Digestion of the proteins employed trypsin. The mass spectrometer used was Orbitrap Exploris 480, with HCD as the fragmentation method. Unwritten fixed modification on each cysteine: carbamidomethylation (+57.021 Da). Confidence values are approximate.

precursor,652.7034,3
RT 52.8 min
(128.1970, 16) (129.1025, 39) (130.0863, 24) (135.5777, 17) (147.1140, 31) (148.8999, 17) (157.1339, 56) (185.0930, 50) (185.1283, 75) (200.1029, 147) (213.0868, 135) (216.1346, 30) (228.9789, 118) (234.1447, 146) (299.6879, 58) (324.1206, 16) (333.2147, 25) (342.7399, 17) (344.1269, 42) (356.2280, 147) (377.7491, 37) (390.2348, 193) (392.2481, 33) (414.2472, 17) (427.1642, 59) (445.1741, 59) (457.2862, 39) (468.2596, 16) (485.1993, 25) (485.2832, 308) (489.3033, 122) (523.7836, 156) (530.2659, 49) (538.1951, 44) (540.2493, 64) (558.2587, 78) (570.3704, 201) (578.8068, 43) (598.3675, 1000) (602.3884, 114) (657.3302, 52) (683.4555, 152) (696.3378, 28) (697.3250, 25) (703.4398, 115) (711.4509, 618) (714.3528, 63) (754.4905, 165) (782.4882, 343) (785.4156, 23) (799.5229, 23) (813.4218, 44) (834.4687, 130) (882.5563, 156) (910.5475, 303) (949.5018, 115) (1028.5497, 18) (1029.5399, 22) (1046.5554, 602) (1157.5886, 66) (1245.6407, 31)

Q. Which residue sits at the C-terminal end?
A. Lysine, K.

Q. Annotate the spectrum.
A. 147.1140 -> y1, 234.1447 -> y2, 333.2147 -> y3, 390.2348 -> y4, 489.3033 -> y5, 602.3884 -> y6, 703.4398 -> y7, 834.4687 -> y8, 949.5018 -> y9, 1046.5554 -> y10, 523.7836 -> y10²⁺, 1245.6407 -> y12, 414.2472 -> b4, 485.2832 -> b5, 598.3675 -> b6, 299.6879 -> b6²⁺, 711.4509 -> b7, 356.2280 -> b7²⁺, 782.4882 -> b8, 910.5475 -> b9, 129.1025 -> y1-H2O, 130.0863 -> y1-NH3, 216.1346 -> y2-H2O, 1028.5497 -> y10-H2O, 1157.5886 -> y11-NH3, 578.8068 -> y11-H2O²⁺, 468.2596 -> b5-NH3, 457.2862 -> a5, 570.3704 -> a6, 683.4555 -> a7, 754.4905 -> a8, 882.5563 -> a9, 157.1339 -> internal-AI-CO, 185.0930 -> internal-PD-CO, 185.1283 -> internal-AI, 200.1029 -> internal-AQ, 213.0868 -> internal-PD, 344.1269 -> internal-PDM, 445.1741 -> internal-PDMT, 558.2587 -> internal-PDMTL, 657.3302 -> internal-PDMTLV

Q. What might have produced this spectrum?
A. RVASAILAQPDMTLVGVSK, probability 0.99

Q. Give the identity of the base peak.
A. mz=598.3675; ion=b6; description=the first 6 residues (RVASAI), charge 1+

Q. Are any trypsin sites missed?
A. Missed cleavage count: 1; located after R1.

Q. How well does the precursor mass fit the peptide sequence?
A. The theoretical value, m/z 652.7031, yields a relative error of +0.5 ppm.